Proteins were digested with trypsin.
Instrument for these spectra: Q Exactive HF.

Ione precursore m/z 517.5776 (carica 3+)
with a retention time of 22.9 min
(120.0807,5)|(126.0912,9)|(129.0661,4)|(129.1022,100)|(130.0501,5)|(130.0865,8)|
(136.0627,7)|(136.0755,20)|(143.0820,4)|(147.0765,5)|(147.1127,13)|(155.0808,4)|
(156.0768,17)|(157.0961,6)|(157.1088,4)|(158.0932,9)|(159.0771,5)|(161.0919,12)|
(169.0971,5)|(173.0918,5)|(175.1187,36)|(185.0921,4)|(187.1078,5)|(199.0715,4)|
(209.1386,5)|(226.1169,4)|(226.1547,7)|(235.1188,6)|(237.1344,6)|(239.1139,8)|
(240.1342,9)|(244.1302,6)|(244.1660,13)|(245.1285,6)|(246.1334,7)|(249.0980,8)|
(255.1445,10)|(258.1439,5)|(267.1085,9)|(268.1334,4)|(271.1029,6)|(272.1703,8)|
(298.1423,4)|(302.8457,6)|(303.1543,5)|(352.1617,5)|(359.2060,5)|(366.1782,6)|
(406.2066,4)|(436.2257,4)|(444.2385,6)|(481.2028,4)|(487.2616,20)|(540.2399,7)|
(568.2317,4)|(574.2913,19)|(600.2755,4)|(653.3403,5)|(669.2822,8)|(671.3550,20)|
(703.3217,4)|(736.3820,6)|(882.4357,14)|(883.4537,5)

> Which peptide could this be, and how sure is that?
TSDVHEPNPSQSPR
Conf.: 99%
Close rivals: none in contention

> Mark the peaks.
y1 at 175.12 | y4 at 487.26 | y6 at 671.36 | y5 at 574.29 | y8 at 882.44 | a2 at 161.09 | y2-NH3 at 255.14 | y1-NH3 at 158.09 | b6 at 669.28 | y2 at 272.17 | b5 at 540.24 | internal-VHE at 366.18 | y4²⁺ at 244.13 | y3 at 359.21 | internal-DVH at 352.16 | y6-H2O at 653.34 | y1-H2O at 157.11 | internal-DVHE at 481.20

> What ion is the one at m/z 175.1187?
The peak at m/z 175.1187 is y1: the last residue (R), charge 1+.